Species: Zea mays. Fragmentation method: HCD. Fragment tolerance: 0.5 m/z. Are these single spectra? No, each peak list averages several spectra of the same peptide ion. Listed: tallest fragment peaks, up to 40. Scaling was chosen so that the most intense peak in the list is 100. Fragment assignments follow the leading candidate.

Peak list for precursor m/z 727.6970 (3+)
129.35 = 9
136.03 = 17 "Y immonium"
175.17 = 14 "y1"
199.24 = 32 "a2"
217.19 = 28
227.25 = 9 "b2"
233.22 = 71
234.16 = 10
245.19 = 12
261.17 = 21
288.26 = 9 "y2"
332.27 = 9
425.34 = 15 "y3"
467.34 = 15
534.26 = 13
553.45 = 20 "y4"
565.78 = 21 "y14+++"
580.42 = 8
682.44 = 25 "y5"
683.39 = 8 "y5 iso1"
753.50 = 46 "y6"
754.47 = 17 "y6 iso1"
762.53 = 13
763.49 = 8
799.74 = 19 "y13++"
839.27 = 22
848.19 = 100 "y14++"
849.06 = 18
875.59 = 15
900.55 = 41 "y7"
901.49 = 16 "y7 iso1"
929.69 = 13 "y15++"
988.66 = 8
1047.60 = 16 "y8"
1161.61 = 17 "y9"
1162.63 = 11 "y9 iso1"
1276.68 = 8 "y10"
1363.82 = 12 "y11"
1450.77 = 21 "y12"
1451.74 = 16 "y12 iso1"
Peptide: LLPYPFSSDNFFAEQHLR
Certainty: confident
Modifications: none | Explained intensity: 65% | Bond coverage: 16 of 17 | Residues whose order the peaks leave open: none